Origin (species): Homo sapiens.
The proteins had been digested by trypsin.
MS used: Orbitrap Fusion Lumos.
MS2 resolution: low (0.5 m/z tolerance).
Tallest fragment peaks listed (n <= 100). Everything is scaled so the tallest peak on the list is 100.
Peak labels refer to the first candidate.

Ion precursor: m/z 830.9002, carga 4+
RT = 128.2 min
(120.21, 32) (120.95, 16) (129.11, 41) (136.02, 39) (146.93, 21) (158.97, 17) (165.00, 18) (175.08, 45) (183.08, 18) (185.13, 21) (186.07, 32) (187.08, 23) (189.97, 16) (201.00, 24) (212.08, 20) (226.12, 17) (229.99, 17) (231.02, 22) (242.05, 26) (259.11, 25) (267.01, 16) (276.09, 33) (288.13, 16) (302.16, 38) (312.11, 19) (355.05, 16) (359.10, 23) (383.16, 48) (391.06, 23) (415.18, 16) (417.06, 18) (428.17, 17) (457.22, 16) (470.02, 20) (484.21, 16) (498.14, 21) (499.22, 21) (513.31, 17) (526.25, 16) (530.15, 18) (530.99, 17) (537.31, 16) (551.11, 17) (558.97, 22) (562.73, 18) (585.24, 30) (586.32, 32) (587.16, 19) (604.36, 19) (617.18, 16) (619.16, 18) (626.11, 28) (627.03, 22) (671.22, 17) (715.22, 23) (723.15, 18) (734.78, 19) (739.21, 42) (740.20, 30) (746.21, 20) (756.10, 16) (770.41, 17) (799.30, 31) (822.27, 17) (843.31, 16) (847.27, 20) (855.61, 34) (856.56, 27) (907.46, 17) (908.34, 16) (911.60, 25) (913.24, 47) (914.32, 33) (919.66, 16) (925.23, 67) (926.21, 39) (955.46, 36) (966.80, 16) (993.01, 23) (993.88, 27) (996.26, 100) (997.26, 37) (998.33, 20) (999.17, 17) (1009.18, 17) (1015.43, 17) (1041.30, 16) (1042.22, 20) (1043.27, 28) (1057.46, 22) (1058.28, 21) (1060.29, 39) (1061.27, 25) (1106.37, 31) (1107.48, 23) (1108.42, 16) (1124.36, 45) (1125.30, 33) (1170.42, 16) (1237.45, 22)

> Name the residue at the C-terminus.
Arginine, symbol R.

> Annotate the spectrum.
175.08 is y1, 312.11 is y2, 383.16 is y3, 498.14 is y4, 626.11 is y5, 739.21 is y6, 925.23 is y7, 996.26 is y8, 1124.36 is y9, 562.73 is y9(2+), 1237.45 is y10, 855.61 is y15(2+), 1057.46 is y18(2+), 484.21 is b4, 799.30 is b7, 913.24 is b8, 457.22 is b8(2+), 1060.29 is b9, 604.36 is b10(2+), 1042.22 is b18(2+) or b9-18, 158.97 is imm. W, 914.32 is b8+i, 926.21 is y7+i, 997.26 is y8+i, 1061.27 is b9+i, 1125.30 is y9+i

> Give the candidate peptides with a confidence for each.
KNLQDAENFFQFQGDADDLKAWLQDAHR
Match probability: 99%

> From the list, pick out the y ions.
y1, y2, y3, y4, y5, y6, y7, y8, y9, y10, y15 and y18.

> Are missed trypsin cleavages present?
Missed cleavage count: 2; located after K1 and K20.